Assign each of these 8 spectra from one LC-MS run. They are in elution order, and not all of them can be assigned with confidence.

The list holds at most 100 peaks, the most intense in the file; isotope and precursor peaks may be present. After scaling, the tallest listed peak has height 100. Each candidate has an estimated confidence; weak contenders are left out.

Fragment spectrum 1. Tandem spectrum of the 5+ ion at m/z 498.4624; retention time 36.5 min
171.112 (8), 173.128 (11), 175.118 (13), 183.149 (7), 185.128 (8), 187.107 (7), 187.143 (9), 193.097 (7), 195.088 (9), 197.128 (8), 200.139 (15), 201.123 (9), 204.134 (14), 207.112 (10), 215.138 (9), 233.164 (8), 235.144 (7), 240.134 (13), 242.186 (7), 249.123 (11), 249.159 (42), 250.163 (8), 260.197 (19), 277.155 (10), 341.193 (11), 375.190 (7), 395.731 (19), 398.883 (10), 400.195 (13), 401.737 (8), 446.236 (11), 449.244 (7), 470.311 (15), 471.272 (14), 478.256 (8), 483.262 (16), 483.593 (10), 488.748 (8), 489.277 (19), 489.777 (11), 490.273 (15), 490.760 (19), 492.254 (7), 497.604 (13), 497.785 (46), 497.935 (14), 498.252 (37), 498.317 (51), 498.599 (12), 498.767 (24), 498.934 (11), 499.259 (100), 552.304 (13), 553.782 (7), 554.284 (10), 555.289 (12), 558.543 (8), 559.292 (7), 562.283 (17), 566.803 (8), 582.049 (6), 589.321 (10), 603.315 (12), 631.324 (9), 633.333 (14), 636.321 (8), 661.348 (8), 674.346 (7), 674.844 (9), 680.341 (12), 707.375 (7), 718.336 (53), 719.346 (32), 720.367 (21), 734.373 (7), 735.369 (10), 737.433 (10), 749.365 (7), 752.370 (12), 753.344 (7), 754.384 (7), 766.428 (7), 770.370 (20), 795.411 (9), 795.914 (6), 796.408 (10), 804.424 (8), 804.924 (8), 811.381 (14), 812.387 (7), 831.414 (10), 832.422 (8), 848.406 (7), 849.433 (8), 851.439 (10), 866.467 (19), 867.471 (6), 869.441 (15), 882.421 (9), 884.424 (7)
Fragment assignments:
204.13	y2 +GK
341.19	y3 +H
555.29	y5 +VD
749.37	y7 +GH
375.19	y7^2+
187.11	y2-NH3
674.35	y6-H2O
240.13	b2-H2O
562.28	b9-H2O^2+
754.38	b13-NH3^2+
804.42	b14-H2O^2+
804.92	b14-H2O^2+ iso1
Peptide call: EKYDRSKPHVNIGTIGHVDHGK selected as M+1 (confidence 0.70); alternatively EKYDRSKPHVN[+0.9840]IGTIGHVDHGK (confidence 0.05)
Deamidation and a 13C precursor both add about 1 Da.

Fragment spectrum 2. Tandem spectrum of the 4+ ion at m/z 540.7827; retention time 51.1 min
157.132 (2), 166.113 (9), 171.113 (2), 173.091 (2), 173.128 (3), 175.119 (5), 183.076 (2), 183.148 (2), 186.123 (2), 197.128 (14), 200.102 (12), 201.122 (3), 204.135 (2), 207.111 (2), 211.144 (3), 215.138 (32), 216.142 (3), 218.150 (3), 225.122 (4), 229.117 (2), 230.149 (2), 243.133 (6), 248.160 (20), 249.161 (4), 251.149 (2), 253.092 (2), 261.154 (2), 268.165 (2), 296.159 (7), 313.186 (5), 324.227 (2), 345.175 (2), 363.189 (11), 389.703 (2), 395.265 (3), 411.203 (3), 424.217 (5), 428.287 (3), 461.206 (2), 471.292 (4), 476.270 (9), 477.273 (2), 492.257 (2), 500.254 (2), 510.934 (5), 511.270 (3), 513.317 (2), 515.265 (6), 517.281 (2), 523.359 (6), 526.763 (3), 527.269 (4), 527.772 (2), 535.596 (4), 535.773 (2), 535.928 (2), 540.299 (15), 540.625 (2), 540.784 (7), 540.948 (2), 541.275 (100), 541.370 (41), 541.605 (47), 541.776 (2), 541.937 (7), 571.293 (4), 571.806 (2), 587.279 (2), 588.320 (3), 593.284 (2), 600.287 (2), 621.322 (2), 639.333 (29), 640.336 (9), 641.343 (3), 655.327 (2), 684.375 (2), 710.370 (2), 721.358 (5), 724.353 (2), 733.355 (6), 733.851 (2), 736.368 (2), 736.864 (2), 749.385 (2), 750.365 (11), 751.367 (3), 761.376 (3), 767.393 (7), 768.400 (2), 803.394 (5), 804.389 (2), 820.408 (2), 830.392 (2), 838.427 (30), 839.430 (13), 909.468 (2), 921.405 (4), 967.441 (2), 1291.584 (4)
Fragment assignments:
204.14	y2 +GK
261.15	y3 +G
471.29	y5 +PL
251.15	b2 +IH
492.26	b9^2+
535.77	b10^2+ +S
186.12	y2-H2O
526.76	b10-H2O^2+
600.29	b11-H2O^2+
527.27	b10-H2O^2+ iso1
527.77	b10-H2O^2+ iso2
Peptide call: IHARSTGPYSM[+15.9949]ITQQPLGGK selected as M+2 (confidence 0.90)
Modified residues: oxidation on M11
Chemical formula: C93H152N28O29S

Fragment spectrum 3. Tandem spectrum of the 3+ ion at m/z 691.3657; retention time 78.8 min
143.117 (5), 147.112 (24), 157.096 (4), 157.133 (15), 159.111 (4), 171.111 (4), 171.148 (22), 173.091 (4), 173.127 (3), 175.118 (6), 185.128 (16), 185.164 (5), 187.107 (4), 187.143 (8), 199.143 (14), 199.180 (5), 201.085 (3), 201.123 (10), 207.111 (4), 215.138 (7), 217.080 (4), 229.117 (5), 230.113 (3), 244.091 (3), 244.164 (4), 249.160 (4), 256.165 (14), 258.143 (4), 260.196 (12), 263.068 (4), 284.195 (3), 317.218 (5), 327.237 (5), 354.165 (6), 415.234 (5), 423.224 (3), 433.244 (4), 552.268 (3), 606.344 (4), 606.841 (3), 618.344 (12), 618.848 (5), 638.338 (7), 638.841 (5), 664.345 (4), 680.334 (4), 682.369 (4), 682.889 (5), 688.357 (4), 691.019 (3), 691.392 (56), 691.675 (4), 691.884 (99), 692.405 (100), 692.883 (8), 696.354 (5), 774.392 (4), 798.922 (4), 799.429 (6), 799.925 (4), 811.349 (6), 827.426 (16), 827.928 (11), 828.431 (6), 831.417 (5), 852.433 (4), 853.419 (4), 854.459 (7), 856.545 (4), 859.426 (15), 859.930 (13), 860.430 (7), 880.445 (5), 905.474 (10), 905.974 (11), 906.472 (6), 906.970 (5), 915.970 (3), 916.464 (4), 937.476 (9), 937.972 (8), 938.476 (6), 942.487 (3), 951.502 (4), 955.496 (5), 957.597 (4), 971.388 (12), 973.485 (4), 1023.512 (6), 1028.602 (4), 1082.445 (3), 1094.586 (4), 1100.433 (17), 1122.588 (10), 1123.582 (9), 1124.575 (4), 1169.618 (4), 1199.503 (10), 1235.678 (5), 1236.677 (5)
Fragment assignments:
147.11	y1 +K
260.20	y2 +L
317.22	y3 +G
159.11	y3^2+
638.34	y11^2+
859.43	y17^2+
937.48	y19^2+ +GV
199.14	b2 +VV
256.17	b3 +G
827.43	y17-CH4SO^2+
905.47	y19-CH4SO^2+
171.15	a2
638.84	y11^2+ iso1
827.93	y17-CH4SO^2+ iso1
828.43	y17-CH4SO^2+ iso2
859.93	y17^2+ iso1
860.43	y17^2+ iso2
905.97	y19-CH4SO^2+ iso1
906.47	y19-CH4SO^2+ iso2
906.97	y19-CH4SO^2+ iso3
937.97	y19^2+ iso1
938.48	y19^2+ iso2
Peptide call: VVGVGGGGVN[+0.9840]AVNRM[+15.9949]IEEGLK (confidence 0.70); alternatively VVGVGGGGVNAVN[+0.9840]RM[+15.9949]IEEGLK (confidence 0.10)
The site of the modification is ambiguous.

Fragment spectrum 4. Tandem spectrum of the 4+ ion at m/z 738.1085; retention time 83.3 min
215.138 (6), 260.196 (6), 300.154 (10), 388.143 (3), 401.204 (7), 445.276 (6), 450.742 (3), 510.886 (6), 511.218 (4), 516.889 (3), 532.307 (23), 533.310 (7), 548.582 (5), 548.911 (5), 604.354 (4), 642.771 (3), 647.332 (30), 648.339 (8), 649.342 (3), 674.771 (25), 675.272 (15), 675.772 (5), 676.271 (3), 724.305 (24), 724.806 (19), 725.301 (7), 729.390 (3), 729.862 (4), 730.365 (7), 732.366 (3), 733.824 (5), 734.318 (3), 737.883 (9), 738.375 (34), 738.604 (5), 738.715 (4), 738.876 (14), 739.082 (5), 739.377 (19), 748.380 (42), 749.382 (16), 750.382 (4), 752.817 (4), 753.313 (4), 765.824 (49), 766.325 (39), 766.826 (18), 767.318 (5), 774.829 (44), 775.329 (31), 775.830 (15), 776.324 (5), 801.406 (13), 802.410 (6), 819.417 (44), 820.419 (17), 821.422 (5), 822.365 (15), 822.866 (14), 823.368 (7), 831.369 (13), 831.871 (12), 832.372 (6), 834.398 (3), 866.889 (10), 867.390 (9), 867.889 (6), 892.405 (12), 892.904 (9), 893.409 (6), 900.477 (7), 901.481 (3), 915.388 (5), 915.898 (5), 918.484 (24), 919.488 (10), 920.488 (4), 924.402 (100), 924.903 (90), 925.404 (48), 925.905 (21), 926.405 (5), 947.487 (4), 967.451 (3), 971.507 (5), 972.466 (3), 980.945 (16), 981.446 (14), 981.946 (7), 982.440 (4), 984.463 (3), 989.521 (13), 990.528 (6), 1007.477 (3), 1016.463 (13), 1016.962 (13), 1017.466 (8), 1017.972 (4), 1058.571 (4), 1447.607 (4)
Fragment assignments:
260.20	y2 +IK
445.28	y4 +GQ
532.31	y5 +S
647.33	y6 +N[+0.9840]
748.38	y7 +T
819.42	y8 +A
918.48	y9 +V
989.52	y10 +A
674.77	b12^2+
1447.61	b13 +V
724.31	b13^2+
774.83	b14^2+ +T
516.89	b14^3+
831.37	b15^2+ +I
866.89	b16^2+ +A
924.40	b17^2+ +D
980.95	b18^2+ +L
1016.46	b19^2+ +A
730.37	y7-H2O
801.41	y8-H2O
401.20	y8-H2O^2+
900.48	y9-H2O
450.74	y9-H2O^2+
971.51	y10-H2O
765.82	b14-H2O^2+
822.37	b15-H2O^2+
215.14	int(TI)
300.15	int(IAD)
388.14	int(N[+0.9840]SGQ)
533.31	y5 iso1
648.34	y6 iso1
649.34	y6 iso2
675.27	b12^2+ iso1
675.77	b12^2+ iso2
676.27	b12^2+ iso3
724.81	b13^2+ iso1
725.30	b13^2+ iso2
749.38	y7 iso1
750.38	y7 iso2
766.33	b14-H2O^2+ iso1
766.83	b14-H2O^2+ iso2
775.33	b14^2+ iso1
775.83	b14^2+ iso2
776.32	b14^2+ iso3
802.41	y8-H2O iso1
820.42	y8 iso1
821.42	y8 iso2
822.87	b15-H2O^2+ iso1
823.37	b15-H2O^2+ iso2
831.87	b15^2+ iso1
832.37	b15^2+ iso2
867.39	b16^2+ iso1
867.89	b16^2+ iso2
901.48	y9-H2O iso1
919.49	y9 iso1
920.49	y9 iso2
924.90	b17^2+ iso1
925.40	b17^2+ iso2
925.91	b17^2+ iso3
981.45	b18^2+ iso1
981.95	b18^2+ iso2
982.44	b18^2+ iso3
990.53	y10 iso1
1016.96	b19^2+ iso1
1017.47	b19^2+ iso2
1017.97	b19^2+ iso3
Peptide call: TM[+15.9949]TSHRSGETEDVTIADLAVATN[+0.9840]SGQIK (confidence 0.99)
Modified residues: oxidation on M2 and deamidation on N23
Chemical formula: C120H201N35O49S

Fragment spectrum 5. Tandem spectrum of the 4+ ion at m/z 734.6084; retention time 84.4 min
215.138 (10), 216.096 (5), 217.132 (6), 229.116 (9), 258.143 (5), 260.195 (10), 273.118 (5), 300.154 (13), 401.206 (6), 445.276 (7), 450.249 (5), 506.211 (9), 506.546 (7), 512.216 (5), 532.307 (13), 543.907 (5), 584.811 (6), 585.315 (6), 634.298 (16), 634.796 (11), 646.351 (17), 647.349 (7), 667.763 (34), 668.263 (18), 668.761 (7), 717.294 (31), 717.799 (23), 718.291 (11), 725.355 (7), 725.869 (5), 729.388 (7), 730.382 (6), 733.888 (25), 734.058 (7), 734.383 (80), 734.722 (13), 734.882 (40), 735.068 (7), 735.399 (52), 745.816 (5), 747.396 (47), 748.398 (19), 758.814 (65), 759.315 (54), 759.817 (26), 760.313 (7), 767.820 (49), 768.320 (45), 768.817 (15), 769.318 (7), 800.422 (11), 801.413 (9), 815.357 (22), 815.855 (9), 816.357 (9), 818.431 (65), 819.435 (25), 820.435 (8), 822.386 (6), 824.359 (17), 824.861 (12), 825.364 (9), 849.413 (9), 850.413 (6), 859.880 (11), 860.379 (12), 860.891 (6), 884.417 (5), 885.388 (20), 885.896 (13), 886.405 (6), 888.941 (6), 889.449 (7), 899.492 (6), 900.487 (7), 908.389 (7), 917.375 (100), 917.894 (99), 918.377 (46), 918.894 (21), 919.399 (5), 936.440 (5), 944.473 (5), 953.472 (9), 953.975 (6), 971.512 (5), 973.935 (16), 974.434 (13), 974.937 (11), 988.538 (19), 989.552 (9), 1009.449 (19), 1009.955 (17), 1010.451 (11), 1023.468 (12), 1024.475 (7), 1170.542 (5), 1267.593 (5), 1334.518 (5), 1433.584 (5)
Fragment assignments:
260.20	y2 +IK
445.28	y4 +GQ
532.31	y5 +S
646.35	y6 +N
747.40	y7 +T
818.43	y8 +A
988.54	y10 +AV
1334.52	b12
667.76	b12^2+
1433.58	b13 +V
717.29	b13^2+
767.82	b14^2+ +T
512.22	b14^3+
824.36	b15^2+ +I
859.88	b16^2+ +A
973.94	b18^2+ +DL
1009.45	b19^2+ +A
258.14	y5-NH3^2+
729.39	y7-H2O
800.42	y8-H2O
801.41	y8-NH3
401.21	y8-NH3^2+
899.49	y9-H2O
450.25	y9-H2O^2+
971.51	y10-NH3
758.81	b14-H2O^2+
815.36	b15-H2O^2+
908.39	b17-H2O^2+
215.14	int(TI)
216.10	int(TN)
229.12	int(DL)
273.12	int(SGQ)
300.15	int(IAD)
647.35	y6 iso1
668.26	b12^2+ iso1
668.76	b12^2+ iso2
717.80	b13^2+ iso1
748.40	y7 iso1
759.32	b14-H2O^2+ iso1
759.82	b14-H2O^2+ iso2
760.31	b14-H2O^2+ iso3
768.32	b14^2+ iso1
768.82	b14^2+ iso2
769.32	b14^2+ iso3
815.86	b15-H2O^2+ iso1
816.36	b15-H2O^2+ iso2
819.44	y8 iso1
820.44	y8 iso2
824.86	b15^2+ iso1
825.36	b15^2+ iso2
860.38	b16^2+ iso1
974.43	b18^2+ iso1
974.94	b18^2+ iso2
1009.96	b19^2+ iso1
1010.45	b19^2+ iso2
Peptide call: SM[+15.9949]TSHRSGETEDVTIADLAVATNSGQIK selected as M+1 (confidence 0.98)
Modified residues: oxidation on M2
Chemical formula: C119H200N36O48S

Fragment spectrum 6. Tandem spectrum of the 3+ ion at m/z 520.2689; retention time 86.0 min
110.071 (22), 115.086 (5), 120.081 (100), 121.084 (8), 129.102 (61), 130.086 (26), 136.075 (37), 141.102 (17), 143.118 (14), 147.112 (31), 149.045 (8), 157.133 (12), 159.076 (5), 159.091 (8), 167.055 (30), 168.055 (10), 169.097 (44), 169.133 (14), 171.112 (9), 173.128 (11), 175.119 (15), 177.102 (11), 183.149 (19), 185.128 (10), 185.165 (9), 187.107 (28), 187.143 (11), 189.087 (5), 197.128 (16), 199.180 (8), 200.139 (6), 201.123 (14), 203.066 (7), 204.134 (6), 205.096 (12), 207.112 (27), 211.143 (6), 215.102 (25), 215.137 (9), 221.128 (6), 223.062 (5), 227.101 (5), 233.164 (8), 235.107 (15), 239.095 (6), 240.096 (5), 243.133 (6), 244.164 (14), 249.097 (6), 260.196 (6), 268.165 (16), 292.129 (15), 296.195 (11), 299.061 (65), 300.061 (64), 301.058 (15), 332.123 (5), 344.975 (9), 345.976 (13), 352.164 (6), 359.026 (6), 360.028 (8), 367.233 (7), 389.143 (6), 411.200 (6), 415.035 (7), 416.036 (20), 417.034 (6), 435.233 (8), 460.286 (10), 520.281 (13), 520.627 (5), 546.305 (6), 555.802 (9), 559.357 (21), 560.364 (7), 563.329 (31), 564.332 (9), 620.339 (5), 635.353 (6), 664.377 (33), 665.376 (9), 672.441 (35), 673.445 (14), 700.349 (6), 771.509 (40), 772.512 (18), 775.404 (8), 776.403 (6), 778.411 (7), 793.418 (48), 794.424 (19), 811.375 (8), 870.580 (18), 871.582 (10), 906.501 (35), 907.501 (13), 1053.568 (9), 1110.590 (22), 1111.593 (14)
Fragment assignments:
147.11	y1 +K
563.33	y4 +PYR
664.38	y5 +T
793.42	y6 +E
906.50	y7 +I
1053.57	y8 +F
1110.59	y9 +G
555.80	y9^2+
215.10	b2 +VN[+0.9840]
129.10	y1-H2O
130.09	y1-NH3
546.31	y4-NH3
775.40	y6-H2O
187.11	a2
292.13	int(SFG)
352.16	int(FGF)
120.08	Imm-F
136.08	Imm-Y
121.08	Imm-F iso1
564.33	y4 iso1
665.38	y5 iso1
776.40	y6-H2O iso1
794.42	y6 iso1
907.50	y7 iso1
1111.59	y9 iso1
Peptide call: VN[+0.9840]SFGFIETPYRK (confidence 0.98)
Modified residues: deamidation on N2
Chemical formula: C73H107N17O21

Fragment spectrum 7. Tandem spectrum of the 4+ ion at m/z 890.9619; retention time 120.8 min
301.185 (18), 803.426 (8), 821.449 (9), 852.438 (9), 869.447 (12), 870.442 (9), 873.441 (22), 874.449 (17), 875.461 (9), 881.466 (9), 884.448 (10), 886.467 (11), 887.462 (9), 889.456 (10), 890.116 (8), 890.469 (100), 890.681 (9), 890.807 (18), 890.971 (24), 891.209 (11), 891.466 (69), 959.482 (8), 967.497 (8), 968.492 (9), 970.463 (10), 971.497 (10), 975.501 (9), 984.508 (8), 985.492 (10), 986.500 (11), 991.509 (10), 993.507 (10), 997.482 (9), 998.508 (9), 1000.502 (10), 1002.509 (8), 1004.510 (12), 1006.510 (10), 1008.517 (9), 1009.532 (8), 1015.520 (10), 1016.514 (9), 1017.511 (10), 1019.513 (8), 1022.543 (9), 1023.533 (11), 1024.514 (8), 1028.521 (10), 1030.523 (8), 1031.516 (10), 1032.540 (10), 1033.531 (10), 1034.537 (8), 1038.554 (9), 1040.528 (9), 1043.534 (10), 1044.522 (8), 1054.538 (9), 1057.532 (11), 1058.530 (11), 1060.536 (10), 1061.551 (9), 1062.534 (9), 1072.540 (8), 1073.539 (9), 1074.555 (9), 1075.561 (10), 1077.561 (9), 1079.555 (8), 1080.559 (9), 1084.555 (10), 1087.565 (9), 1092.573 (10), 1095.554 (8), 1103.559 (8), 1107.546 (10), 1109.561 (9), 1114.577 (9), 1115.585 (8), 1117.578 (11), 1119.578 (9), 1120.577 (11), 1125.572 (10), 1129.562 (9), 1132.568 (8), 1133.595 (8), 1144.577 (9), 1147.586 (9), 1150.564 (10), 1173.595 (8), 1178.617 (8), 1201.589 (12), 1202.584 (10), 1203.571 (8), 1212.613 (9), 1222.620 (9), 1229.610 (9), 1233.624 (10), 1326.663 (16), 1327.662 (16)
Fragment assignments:
301.19	y3 +PGK
873.44	y9
1114.58	y11 +LQ
1229.61	y12 +D
1326.66	y13 +P
1023.53	y20^2+
869.45	b7
1000.50	b8 +M
1057.53	b9 +G
1144.58	b10 +S
1201.59	b11 +G
991.51	b19^2+
1222.62	b23^2+
1212.61	y12-NH3
986.50	y19-NH3^2+
852.44	b7-NH3
870.44	b7 iso1
874.45	y9 iso1
1058.53	b9 iso1
1115.59	y11 iso1
1202.58	b11 iso1
1327.66	y13 iso1
Peptide call: IANDIRWMGSGPLTGLGEIHLPDLQPGSSIMPGK selected as M+3 (confidence 0.90)
Modified residues: none
Chemical formula: C157H253N43O47S2

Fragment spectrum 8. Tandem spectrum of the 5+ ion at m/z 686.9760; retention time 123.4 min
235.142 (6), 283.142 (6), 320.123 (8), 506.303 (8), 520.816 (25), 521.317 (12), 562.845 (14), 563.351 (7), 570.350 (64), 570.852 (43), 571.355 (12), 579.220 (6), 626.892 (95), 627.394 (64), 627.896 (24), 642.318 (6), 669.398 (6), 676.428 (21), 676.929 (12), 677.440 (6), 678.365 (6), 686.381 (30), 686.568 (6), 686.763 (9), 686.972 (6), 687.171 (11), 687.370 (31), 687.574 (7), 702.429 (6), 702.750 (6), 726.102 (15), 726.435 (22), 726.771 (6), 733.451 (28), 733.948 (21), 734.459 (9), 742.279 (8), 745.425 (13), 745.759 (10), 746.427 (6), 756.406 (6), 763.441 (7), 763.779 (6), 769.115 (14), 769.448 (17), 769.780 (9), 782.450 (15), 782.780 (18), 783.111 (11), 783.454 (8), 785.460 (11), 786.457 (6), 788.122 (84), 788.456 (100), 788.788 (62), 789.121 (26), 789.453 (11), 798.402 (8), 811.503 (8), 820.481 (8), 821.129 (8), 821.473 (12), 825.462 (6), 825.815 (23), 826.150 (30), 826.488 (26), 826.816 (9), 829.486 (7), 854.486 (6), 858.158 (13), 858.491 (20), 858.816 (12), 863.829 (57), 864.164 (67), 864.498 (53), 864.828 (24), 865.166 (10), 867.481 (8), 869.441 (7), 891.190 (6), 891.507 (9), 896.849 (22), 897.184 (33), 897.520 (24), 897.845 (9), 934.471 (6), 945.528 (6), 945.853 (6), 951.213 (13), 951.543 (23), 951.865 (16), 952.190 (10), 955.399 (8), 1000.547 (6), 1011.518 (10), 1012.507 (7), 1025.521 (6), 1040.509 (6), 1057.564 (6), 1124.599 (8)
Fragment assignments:
785.46	y7
520.82	y9^2+ +VR
570.35	y10^2+ +V
626.89	y11^2+ +L
676.43	y12^2+ +V
733.45	y13^2+ +N
811.50	y15^2+ +GV
702.43	y19^3+
726.10	y20^3+ +A
769.12	y21^3+ +E
788.12	y22^3+ +G
825.82	y23^3+ +L
863.83	y24^3+ +N
896.85	y25^3+ +V
951.21	y26^3+ +Y
1057.56	y29^3+ +DGF
579.22	b6
742.28	b7 +Y
955.40	b9 +VN
320.12	int(DGF)
521.32	y9^2+ iso1
570.85	y10^2+ iso1
571.36	y10^2+ iso2
627.39	y11^2+ iso1
627.90	y11^2+ iso2
676.93	y12^2+ iso1
726.44	y20^3+ iso1
726.77	y20^3+ iso2
733.95	y13^2+ iso1
769.45	y21^3+ iso1
769.78	y21^3+ iso2
786.46	y7 iso1
788.46	y22^3+ iso1
788.79	y22^3+ iso2
789.12	y22^3+ iso3
826.15	y23^3+ iso1
826.49	y23^3+ iso2
826.82	y23^3+ iso3
864.16	y24^3+ iso1
864.50	y24^3+ iso2
864.83	y24^3+ iso3
897.18	y25^3+ iso1
897.52	y25^3+ iso2
951.54	y26^3+ iso1
Peptide call: AGMDGFYVNLGEALRDVGVNVLVVRPGQVRTK selected as M+1 (confidence 0.98)
Modified residues: none
Chemical formula: C151H249N45O44S

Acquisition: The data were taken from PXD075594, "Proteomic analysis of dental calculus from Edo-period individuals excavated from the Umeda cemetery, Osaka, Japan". Palaeoproteomic analysis of dental calculus from premodern commoners buried in an urban cemetery, used to identify dietary proteins and assess the accessibility of food items. Calculus from each individual was extracted separately, and EDTA and pellet fractions were analysed by LC-MS/MS alongside bone collagen stable isotope analysis. The enzyme used for digestion was trypsin. MS2 spectra: HCD, acquired on Q Exactive Plus.